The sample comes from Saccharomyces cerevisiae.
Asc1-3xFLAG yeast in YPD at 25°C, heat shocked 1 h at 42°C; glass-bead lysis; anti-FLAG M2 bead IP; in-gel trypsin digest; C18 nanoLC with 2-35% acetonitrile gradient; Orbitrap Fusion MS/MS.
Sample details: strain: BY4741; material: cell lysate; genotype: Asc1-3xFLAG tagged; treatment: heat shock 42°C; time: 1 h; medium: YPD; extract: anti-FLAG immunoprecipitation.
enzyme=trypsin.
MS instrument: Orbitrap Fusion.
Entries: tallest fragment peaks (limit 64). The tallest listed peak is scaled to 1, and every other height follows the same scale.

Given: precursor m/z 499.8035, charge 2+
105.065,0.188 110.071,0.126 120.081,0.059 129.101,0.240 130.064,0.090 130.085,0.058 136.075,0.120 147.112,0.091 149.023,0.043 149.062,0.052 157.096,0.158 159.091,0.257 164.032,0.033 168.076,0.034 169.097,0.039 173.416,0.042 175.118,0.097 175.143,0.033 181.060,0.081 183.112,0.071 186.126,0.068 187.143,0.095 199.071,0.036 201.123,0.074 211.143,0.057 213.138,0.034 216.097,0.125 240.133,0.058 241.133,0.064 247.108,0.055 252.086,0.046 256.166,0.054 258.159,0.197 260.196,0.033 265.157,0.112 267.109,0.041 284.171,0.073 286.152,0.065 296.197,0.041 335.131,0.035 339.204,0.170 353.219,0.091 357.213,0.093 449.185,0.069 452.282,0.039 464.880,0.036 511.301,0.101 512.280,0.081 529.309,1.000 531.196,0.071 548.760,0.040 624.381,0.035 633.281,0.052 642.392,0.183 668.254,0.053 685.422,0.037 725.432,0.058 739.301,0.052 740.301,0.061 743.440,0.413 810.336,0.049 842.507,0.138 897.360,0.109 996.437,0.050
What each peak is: 175.118 is y1 | 529.309 is y5 | 265.157 is y5++ | 642.392 is y6 | 743.440 is y7 | 842.507 is y8 | 157.096 is b2 | 256.166 is b3 | 357.213 is b4 | 511.301 is y5-H2O | 512.280 is y5-NH3 | 624.381 is y6-H2O | 339.204 is b4-H2O | 452.282 is b5-H2O | 129.101 is a2 | 169.097 is internal PA | 183.112 is internal VT-H2O | 201.123 is internal VT | 211.143 is internal LP
Putative peptide: GVVTLPASVR (prob. 0.99)
Modified residues: none
Error: +0.4 ppm
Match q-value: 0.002
From protein: Translation initiation factor RLI1 (RLI1, Q03195)
Position in protein: 302-311
Observed mass: 997.592 Da
Residues the ladder does not order: G1-V2, P6-V9